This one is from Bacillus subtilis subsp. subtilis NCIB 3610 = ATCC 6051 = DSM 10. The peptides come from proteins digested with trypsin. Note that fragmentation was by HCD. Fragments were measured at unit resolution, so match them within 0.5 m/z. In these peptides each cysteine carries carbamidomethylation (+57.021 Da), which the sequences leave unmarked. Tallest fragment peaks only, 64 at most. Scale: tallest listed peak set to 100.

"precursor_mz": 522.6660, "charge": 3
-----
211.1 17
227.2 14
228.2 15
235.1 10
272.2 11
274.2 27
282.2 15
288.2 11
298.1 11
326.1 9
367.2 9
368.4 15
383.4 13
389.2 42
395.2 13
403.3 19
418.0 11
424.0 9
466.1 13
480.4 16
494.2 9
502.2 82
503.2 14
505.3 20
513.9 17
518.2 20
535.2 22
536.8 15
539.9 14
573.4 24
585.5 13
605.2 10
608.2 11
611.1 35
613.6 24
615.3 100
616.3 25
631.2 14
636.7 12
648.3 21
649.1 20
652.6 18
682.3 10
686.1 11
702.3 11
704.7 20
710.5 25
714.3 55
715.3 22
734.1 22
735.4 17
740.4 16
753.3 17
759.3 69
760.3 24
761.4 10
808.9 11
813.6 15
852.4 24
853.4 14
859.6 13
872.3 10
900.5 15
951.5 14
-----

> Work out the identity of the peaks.
288.2 (y2 +LR), 389.2 (y3 +T), 502.2 (y4 +L), 615.3 (y5 +L), 714.3 (y6 +V), 900.5 (y8 +SV), 734.1 (y13 2+), 535.2 (b5), 753.3 (b7 +MS), 852.4 (b8 +V), 951.5 (b9 +V), 518.2 (b5-NH3), 648.3 (b6-H2O), 503.2 (y4 M+1), 616.3 (y5 M+1), 715.3 (y6 M+1), 853.4 (b8 M+1)

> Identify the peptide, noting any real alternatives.
VKLPPMSVVLLTLR 99%

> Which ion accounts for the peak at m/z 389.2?
The ion y3 gives the peak at m/z 389.2; it corresponds to the last 3 residues (TLR), charge 1+.

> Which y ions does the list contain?
y2, y3, y4, y5, y6, y8 and y13.

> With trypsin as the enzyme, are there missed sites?
Total missed: 1 (after K2).

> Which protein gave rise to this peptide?
Intracellular exo-alpha-L-arabinofuranosidase 2 (abf2, P94552), residues 479 to 492.